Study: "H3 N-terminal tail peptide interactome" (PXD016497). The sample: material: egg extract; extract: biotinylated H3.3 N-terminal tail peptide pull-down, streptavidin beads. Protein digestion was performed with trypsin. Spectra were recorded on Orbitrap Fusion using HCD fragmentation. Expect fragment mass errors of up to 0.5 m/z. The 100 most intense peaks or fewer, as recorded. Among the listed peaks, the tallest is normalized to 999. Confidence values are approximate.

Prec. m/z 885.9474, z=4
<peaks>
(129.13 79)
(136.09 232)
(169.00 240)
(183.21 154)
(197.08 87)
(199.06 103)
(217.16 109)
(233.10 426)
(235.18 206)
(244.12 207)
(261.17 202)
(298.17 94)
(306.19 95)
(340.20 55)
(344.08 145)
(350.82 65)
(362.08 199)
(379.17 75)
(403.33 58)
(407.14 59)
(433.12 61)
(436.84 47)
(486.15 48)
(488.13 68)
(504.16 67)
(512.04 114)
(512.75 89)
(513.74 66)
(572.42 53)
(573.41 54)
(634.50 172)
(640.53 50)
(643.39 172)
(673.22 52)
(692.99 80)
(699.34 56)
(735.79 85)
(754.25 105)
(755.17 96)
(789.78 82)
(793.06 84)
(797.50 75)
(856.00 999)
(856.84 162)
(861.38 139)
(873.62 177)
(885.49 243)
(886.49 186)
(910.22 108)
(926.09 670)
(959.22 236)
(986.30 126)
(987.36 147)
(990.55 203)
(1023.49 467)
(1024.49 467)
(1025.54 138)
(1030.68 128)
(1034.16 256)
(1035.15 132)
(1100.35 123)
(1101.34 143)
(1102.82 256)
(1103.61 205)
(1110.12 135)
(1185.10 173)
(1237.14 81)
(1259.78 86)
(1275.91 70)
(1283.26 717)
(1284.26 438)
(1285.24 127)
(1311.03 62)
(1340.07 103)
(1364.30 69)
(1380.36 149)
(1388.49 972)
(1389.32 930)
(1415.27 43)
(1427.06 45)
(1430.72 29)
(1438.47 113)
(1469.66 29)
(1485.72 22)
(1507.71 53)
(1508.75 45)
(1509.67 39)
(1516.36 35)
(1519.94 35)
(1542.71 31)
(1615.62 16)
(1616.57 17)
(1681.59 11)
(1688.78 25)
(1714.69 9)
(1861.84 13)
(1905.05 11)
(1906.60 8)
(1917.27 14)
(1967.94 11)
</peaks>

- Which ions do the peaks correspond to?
  y7++ at 436.84, y13+ at 1507.71, y17++ at 990.55, y18++ +S at 1034.16, y19++ +H at 1102.82, y19+++ at 735.79, y20+++ +Y at 789.78, y22++ +PT at 1283.26, y22+++ at 856.00, y23++ +L at 1340.07, y24++ +P at 1388.49, y24+++ at 926.09, y25+++ +V at 959.22, b2+ +M[+15.9949]I at 261.17, b3+ +T at 362.08, b4+ +A at 433.12, b4++ at 217.16, b5+ +A at 504.16, b3-H2O+ at 344.08, b5-H2O+ at 486.15, a2+ at 233.10, immonium Y at 136.09, y13+ 13C at 1508.75

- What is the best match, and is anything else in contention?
  M[+15.9949]ITAAYVPLPTYHSLFPDSMTSTQPLFPSRR
Conf.: 0.99